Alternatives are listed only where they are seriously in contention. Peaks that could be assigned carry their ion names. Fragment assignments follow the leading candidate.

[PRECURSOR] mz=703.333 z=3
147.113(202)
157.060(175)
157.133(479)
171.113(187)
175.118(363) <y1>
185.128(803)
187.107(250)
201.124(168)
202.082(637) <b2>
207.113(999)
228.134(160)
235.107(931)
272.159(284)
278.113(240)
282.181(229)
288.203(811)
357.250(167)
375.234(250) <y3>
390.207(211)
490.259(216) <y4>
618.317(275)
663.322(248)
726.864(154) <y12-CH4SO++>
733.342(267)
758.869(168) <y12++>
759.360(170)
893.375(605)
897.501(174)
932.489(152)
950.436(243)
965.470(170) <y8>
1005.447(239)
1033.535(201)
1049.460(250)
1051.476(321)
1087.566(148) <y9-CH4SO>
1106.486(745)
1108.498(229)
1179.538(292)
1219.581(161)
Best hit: SNYNLPMHK[Carboxymethyl]M[Oxidation]INTDLSR 35%
Observed mass: 2106.977 Da

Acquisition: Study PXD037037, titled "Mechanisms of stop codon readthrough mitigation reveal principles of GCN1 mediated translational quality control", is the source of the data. Species listed for the study: Caenorhabditis elegans and Homo sapiens. Proteolysis was carried out with trypsin. Peptides were fragmented with HCD and the spectra were recorded on Q Exactive HF.